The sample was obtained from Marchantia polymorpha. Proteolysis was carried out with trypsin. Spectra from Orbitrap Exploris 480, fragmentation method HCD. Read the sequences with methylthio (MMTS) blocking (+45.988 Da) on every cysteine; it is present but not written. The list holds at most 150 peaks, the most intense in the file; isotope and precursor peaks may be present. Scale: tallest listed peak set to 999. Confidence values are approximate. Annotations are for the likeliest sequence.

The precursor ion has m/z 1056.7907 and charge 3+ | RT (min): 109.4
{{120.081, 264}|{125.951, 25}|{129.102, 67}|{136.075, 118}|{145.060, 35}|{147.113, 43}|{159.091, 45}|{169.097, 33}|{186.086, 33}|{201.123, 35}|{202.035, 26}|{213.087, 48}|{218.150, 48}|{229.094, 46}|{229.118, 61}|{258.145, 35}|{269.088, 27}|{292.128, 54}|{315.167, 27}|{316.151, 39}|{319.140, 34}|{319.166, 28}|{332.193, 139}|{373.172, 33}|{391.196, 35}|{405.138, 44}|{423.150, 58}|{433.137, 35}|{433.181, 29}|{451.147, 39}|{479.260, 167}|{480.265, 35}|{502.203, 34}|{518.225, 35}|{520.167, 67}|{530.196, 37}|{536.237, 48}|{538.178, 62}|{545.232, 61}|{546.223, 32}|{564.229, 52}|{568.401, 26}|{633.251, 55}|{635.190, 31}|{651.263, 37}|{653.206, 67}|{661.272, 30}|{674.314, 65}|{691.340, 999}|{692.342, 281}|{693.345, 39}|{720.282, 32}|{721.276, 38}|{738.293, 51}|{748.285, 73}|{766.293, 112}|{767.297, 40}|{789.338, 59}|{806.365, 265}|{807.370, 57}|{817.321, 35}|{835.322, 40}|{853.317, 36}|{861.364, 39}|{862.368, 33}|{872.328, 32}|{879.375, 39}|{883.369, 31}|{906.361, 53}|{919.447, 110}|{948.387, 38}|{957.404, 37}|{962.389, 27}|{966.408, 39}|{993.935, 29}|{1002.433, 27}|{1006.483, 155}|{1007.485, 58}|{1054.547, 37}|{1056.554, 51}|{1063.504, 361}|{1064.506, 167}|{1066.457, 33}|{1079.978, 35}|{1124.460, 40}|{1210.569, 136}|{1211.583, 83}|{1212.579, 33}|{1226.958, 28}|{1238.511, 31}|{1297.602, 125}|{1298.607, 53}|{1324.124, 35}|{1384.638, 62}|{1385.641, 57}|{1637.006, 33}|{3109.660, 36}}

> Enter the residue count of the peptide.
Number of residues: 32.

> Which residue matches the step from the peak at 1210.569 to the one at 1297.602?
Gap 87.033: serine (S), residue mass 87.032.

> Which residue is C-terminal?
K = lysine.

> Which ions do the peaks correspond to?
y1 +K 147.113
y2 +A 218.150
y3 +N 332.193
y4 +F 479.260
y6 +PD 691.340
y7 +D 806.365
y8 +L 919.447
y9 +S 1006.483
y10 +G 1063.504
y11 +F 1210.569
y12 +S 1297.602
y13 +S 1384.638
y22^2+ 1066.457
b2 +ID 229.118
b5 +N[+0.9840]GY 564.229
b6 +S 651.263
b7 +D 766.293
b8 +L 879.375
b9 +S 966.408
b11 +AS 1124.460
b13 +GG 1238.511
y1-H2O 129.102
y3-NH3 315.167
y6-NH3 674.314
y7-NH3 789.338
y19-NH3^2+ 957.404
b5-H2O 546.223
b6-H2O 633.251
b7-H2O 748.285
b8-H2O 861.364
b9-H2O 948.387
a2 201.123
a3 316.151
a5 536.237
a7 738.293
internal-SG 145.060
internal-NA 186.086
internal-DP 213.087
internal-NN 229.094
internal-GSL 258.145
internal-SFG 292.128
internal-FGN 319.140
internal-GSLD 373.172
internal-N[+0.9840]GYS 423.150
internal-FGNN 433.181
internal-DN[+0.9840]GY 451.147
internal-PDFNA 545.232
immonium F 120.081
immonium Y 136.075
y4 isotope 480.265
y6 isotope 692.342
y6 2nd isotope 693.345
b7 isotope 767.297
y7 isotope 807.370
b8-H2O isotope 862.368
y9 isotope 1007.485
y10 isotope 1064.506
y11 isotope 1211.583
y11 2nd isotope 1212.579
y12 isotope 1298.607
y13 isotope 1385.641

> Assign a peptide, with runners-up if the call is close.
IDN[+0.9840]GYSDLSASGGGGFGNNSSFGSLDPDFNAK, 95%

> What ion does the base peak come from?
At m/z 691.340: y6, corresponding to the last 6 residues (PDFNAK), charge 1+.

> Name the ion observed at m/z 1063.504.
m/z 1063.504 is identified as y10, representing the last 10 residues (GSLDPDFNAK), charge 1+.